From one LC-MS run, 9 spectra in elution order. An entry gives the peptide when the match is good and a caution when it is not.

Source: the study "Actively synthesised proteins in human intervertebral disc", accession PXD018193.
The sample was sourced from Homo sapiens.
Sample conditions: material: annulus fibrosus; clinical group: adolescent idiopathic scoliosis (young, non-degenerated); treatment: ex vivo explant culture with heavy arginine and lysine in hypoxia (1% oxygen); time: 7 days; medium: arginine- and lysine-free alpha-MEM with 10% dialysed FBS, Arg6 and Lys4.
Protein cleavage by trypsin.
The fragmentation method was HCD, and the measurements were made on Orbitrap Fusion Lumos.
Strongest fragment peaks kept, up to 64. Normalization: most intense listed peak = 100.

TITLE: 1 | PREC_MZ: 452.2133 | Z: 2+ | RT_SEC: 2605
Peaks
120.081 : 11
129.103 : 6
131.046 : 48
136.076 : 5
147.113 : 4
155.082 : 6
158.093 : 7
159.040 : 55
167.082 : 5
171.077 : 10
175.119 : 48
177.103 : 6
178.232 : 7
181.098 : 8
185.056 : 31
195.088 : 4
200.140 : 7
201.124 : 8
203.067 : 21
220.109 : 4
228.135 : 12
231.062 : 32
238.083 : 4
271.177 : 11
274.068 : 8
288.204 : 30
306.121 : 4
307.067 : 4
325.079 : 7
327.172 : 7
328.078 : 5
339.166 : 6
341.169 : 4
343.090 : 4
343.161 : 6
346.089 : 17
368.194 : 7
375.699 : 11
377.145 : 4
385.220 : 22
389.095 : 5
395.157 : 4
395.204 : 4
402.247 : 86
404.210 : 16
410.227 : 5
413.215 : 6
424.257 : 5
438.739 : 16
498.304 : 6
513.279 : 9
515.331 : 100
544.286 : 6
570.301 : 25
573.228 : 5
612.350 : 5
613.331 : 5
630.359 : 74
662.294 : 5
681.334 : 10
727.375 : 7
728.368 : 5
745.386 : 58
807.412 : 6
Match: [Carbamyl]-DDDLNLR (prob. 0.90)
Explained intensity: 67% | Bonds covered: 6 of 6 | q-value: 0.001 | Neutral mass: 902.412 Da
Matched peaks:
a1	131.046
y1-17	158.093
b1	159.040
y1	175.119
int LN-28	200.140
int DD-28	203.067
int LN	228.135
int DD	231.062
y2-17	271.177
b2	274.068
y2	288.204
int DLN	343.161
y3-17	385.220
b3	389.095
y3	402.247
y4-17	498.304
y4	515.331
y5-18	612.350
y5-17	613.331
y5	630.359
y6-18	727.375
y6	745.386

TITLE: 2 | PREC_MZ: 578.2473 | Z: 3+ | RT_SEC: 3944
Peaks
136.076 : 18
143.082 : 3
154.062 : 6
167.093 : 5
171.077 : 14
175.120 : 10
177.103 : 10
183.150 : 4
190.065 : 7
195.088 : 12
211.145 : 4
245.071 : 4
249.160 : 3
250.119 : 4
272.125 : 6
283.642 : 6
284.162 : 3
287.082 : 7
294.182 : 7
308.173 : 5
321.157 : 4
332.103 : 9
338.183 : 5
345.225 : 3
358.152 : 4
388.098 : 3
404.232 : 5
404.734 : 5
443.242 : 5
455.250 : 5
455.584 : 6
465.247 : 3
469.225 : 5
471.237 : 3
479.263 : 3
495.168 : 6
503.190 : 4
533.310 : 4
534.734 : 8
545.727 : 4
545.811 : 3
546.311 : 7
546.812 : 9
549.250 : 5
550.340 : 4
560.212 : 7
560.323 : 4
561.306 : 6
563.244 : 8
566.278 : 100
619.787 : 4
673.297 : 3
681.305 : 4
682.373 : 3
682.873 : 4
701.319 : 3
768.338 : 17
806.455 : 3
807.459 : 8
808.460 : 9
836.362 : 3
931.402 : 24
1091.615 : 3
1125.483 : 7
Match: [Carbamidomethyl]-C[Carbamidomethyl]NYLGHYSDPMYR (prob. 0.75); or another sequence or form (prob. 0.25)
Neutral mass: 1731.720 Da
Matched peaks:
Imm-Y	136.076
int GH-28	167.093
y1	175.120
a1	190.065
int GH	195.088
y4(2+)	283.642
int LGH	308.173
y2-17	321.157
b2	332.103
y2	338.183
int GHY	358.152
y3	469.225
int YLGH	471.237
b3	495.168
int HYSD	503.190
y8(2+)	534.734
y4-17	549.250
y9(2+)	563.244
y4	566.278
y10(2+)	619.787
y5	681.305
y11(2+)	701.319
y6	768.338
y7	931.402
y9	1125.483

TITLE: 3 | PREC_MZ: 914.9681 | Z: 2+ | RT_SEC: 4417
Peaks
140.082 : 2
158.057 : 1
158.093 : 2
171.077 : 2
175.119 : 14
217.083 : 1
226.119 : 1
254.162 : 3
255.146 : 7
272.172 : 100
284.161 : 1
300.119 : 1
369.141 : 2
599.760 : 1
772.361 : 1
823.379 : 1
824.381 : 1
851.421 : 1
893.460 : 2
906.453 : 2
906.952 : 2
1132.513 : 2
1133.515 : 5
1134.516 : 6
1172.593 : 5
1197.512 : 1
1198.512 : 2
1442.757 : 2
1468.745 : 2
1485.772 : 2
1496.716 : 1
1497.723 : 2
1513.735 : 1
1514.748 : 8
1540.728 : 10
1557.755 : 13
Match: [Carbamyl]-NIDRTELQTITNDPR (prob. 0.35); or another sequence or form (prob. 0.65)
Neutral mass: 1827.922 Da
Matched peaks:
b1	158.057
y1-17	158.093
y1	175.119
y2-18	254.162
y2-17	255.146
y2	272.172
b3-17	369.141
b6	772.361
p-17(2+)	906.453
p-17(2+) 13C	906.952
b13-17	1540.728
b13	1557.755

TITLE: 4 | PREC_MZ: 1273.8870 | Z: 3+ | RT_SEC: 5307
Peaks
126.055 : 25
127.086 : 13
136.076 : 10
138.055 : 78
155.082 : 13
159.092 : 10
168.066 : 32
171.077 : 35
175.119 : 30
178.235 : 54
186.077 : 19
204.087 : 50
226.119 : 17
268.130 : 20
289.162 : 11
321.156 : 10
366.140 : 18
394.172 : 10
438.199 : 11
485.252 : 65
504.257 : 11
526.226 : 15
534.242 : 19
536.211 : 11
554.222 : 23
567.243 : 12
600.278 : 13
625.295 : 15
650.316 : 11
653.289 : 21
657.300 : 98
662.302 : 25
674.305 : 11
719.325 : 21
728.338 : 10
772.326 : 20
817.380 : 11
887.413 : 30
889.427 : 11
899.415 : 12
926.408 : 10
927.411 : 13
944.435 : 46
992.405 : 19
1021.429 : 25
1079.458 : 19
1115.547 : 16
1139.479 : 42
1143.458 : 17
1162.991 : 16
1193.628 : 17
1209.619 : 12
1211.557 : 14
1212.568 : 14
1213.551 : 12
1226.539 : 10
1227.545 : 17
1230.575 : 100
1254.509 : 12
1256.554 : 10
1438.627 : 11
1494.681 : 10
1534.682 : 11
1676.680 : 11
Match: ETEGHVIC[Carbamidomethyl]LC[Carbamidomethyl]PPGYTGEHC[Carbamidomethyl]NIDQEVC[Carbamidomethyl]EEGWNK picked at isotope +2 (prob. 0.55); or another sequence or form (prob. 0.45)
Neutral mass: 3818.639 Da (M+2 peak)
Matched peaks:
Imm-Y	136.076
Imm-W	159.092
y4	504.257
a5	526.226
b5-18	536.211
b5	554.222
a6	625.295
b6	653.289
b8	926.408
b8 13C	927.411

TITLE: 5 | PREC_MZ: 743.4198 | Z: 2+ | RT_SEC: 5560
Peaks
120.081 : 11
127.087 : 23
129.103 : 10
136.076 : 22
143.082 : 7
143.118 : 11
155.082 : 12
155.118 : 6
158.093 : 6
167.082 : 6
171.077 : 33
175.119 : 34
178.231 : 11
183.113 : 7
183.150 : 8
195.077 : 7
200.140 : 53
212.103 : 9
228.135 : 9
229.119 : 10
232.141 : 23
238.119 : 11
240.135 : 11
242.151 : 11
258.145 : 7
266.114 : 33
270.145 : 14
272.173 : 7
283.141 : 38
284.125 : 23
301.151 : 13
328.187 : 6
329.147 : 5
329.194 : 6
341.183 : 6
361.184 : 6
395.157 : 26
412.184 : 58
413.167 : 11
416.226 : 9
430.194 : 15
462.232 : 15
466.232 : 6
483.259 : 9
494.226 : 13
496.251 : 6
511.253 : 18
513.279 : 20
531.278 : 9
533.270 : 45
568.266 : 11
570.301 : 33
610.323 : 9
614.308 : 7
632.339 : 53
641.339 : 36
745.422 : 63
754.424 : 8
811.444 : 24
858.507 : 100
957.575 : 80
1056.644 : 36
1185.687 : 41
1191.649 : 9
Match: [Carbamyl]-EKEVVLLVATEGR (prob. 0.90)
Explained intensity: 56% | Bonds covered: 11 of 12 | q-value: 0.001 | Neutral mass: 1484.825 Da
Matched peaks:
y1-17	158.093
y1	175.119
int EV	229.119
y2	232.141
int KE-18	240.135
int KE	258.145
b2-18	283.141
b2-17	284.125
b2	301.151
int EVV	328.187
y3	361.184
b3-18	412.184
b3-17	413.167
b3	430.194
y4	462.232
b4-18	511.253
y5	533.270
b5-18	610.323
y6	632.339
y7	745.422
y8	858.507
y9	957.575
y10	1056.644
y11	1185.687

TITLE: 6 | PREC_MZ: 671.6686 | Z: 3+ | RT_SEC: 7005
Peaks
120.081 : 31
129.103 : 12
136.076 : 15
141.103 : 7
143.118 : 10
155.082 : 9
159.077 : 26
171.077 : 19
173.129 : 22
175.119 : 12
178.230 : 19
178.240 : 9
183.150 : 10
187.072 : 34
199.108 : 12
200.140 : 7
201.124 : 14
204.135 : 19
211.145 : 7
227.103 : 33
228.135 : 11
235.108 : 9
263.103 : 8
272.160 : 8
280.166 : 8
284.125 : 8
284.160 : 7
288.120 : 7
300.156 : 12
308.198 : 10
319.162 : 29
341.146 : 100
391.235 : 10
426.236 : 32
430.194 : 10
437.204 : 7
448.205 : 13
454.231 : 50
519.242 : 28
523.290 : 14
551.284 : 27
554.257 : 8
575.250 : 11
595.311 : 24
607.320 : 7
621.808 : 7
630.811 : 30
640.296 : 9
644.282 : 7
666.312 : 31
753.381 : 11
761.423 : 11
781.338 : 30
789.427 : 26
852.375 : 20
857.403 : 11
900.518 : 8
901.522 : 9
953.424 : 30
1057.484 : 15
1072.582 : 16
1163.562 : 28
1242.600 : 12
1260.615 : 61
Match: DAIPENLPPLTADFAED[Carbamidomethyl]K (prob. 0.50); or DAIPENLPPLTADFAEDK[Carbamidomethyl] (prob. 0.20); or another sequence or form (prob. 0.30)
Positional isomers that this scan does not fully resolve.
Neutral mass: 2011.984 Da
Matched peaks (top candidate):
Imm-F	120.081
y1-18	129.103
a2	159.077
b2	187.072
a3	272.160
int TAD	288.120
b3	300.156
int LPP	308.198
y2	319.162
int PEN	341.146
y3-18	430.194
y3	448.205
int IPEN	454.231
y4	519.242
int PENLP	551.284
int PPLTAD	595.311
y11-18(2+)	621.808
y11(2+)	630.811
b6	640.296
y5	666.312
b7	753.381
y6	781.338
y7	852.375
y8	953.424
y10	1163.562
y11-18	1242.600
y11	1260.615

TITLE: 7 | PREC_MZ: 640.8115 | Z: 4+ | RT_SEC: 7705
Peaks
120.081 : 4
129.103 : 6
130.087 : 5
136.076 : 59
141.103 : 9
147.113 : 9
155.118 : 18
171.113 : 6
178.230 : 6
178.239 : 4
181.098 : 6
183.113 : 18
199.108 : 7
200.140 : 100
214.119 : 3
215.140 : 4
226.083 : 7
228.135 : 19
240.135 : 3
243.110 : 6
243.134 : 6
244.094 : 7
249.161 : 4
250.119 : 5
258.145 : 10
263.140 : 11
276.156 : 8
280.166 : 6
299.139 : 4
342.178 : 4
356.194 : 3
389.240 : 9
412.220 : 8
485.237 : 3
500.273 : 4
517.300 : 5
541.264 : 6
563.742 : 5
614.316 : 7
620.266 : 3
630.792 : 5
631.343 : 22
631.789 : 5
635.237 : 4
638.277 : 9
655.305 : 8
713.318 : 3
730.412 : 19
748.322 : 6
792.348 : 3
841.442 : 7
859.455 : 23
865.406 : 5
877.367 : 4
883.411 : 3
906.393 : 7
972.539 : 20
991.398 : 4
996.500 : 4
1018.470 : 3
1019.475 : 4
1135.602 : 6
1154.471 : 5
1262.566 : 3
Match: NIPTVNENLENYYLEVNQLEK with an aluminium ion in place of three protons (+23.958 Da); the site is not settled (prob. 0.90)
Neutral mass: 2559.217 Da
Matched peaks:
y1-18	129.103
y1-17	130.087
Imm-Y	136.076
y1	147.113
int PT-28	171.113
int PT-18	181.098
int PT	199.108
a2	200.140
int VN	214.119
int LE-28	215.140
int EN-18	226.083
b2	228.135
int NQ	243.110
int LE	243.134
int EN	244.094
y2-18	258.145
y2	276.156
int VNQ	342.178
int NQL	356.194
y3	389.240
int PTVN	412.220
int NQLE	485.237
y4-17	500.273
y4	517.300
y5-17	614.316
y5	631.343
y6	730.412
b7	792.348
y7-18	841.442
y7	859.455
b8	906.393
y8	972.539
y16(2+)	1018.470
b9	1019.475
y9	1135.602
b11	1262.566

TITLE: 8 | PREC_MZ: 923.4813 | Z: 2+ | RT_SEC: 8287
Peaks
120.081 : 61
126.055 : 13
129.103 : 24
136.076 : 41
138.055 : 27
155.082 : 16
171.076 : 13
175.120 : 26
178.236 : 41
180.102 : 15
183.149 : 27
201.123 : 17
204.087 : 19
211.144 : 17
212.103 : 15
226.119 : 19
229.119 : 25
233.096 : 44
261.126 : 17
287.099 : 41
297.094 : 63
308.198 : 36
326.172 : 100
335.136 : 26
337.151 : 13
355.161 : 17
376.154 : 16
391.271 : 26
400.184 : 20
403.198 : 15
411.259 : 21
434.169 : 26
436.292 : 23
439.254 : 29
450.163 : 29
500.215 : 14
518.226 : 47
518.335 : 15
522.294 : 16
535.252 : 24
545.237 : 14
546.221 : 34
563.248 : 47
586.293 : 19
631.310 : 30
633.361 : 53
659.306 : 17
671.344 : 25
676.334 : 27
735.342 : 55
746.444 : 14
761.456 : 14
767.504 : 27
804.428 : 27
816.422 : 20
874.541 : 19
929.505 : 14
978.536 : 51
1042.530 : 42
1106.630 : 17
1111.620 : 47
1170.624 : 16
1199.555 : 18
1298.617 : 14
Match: LDGNYLKPPIPLDLM[Oxidation]M (prob. 0.55); or LDGNYLKPPIPLDLMM[Oxidation] (prob. 0.35)
Positional isomers that this scan does not fully resolve.
Neutral mass: 1844.948 Da
Matched peaks (top candidate):
Imm-Y	136.076
a2	201.123
b2	229.119
y2-64	233.096
int DGN	287.099
y2	297.094
int PPI	308.198
int PLD	326.172
int GNY	335.136
int DLM[Oxidation]	376.154
b4	400.184
int LKPP	436.292
int IPLD	439.254
int DGNY	450.163
int PPIPL	518.335
a5	535.252
b5-18	545.237
b5-17	546.221
b5	563.248
int PLDLM[Oxidation]	586.293
y11-18(2+)	633.361
b6-17	659.306
y6-64	671.344
b6	676.334
y6	735.342
b7	804.428
y9-64	978.536
y9	1042.530
y10-64	1106.630
b10	1111.620
y10	1170.624

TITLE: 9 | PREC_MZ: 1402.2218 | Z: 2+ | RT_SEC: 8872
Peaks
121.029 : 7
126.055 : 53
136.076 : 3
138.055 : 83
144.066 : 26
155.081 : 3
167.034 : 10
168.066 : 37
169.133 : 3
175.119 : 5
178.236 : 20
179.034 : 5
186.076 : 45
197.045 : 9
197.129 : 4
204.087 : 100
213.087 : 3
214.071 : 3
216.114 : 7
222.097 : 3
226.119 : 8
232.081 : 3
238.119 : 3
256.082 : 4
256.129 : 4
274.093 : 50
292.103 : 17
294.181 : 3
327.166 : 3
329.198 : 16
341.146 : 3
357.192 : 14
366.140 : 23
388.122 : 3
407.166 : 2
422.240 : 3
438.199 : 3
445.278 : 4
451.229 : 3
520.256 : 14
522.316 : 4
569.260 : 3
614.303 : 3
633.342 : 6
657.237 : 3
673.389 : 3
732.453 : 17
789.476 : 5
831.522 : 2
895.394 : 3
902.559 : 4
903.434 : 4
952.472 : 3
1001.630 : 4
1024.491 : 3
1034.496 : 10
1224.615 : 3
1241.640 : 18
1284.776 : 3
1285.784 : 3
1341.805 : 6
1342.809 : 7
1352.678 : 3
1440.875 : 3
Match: [Carbamidomethyl]-WLYLSENALSSLQPGALDDVENLAK (prob. 0.40); or another sequence or form (prob. 0.60)
Neutral mass: 2802.429 Da
Matched peaks:
Imm-Y	136.076
a1	216.114
a2	329.198
b2	357.192
y4	445.278
b3	520.256
b4	633.342
y6	673.389
b8	1034.496
y12-17	1224.615
y12	1241.640
y13-17	1352.678